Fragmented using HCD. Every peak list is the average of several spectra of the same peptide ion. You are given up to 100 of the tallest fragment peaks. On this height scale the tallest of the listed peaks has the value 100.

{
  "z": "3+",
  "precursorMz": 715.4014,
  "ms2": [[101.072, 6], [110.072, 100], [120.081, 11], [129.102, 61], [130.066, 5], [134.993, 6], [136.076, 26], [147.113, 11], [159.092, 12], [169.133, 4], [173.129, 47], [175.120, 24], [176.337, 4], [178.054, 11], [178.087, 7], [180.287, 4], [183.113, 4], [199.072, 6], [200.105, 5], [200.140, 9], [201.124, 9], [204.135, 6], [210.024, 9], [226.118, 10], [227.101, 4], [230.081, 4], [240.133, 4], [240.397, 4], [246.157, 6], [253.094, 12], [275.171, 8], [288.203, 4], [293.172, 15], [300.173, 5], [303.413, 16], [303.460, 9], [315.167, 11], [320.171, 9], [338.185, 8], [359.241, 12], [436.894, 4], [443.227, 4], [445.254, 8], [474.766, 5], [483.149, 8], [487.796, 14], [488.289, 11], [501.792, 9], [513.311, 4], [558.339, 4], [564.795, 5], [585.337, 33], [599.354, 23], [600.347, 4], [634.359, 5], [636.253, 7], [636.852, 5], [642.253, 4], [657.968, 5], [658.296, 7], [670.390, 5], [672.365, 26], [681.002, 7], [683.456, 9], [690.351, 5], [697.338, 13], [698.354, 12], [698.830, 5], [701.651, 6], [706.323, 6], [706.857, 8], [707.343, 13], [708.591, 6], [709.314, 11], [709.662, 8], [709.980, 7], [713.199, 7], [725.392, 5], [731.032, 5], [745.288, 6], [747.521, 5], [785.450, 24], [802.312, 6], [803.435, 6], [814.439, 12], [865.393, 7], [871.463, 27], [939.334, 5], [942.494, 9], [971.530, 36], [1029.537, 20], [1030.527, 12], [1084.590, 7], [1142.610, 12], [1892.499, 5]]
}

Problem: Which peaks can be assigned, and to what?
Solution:
imm(Q) 101.072
imm(F) 120.081
y1-H2O 129.102
y1 147.113
b2-NH3 183.113
b2 200.140
y2 204.135
y3 275.171
y6²⁺ 300.173
b8²⁺ 445.254
b9²⁺ 501.792
b10²⁺ 558.339
y6 599.354
y7 670.390
b7-NH3 725.392
y9 814.439
y10 871.463
y11 942.494
y12 1029.537
y12+i 1030.527
y13 1142.610

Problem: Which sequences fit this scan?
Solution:
- KAPVKAM[+15.9949]FILSAGGSAPQVAGK - 0.99

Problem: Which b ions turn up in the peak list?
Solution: b2, b8, b9 and b10.

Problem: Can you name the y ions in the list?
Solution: y1, y2, y3, y6, y7, y9, y10, y11, y12 and y13.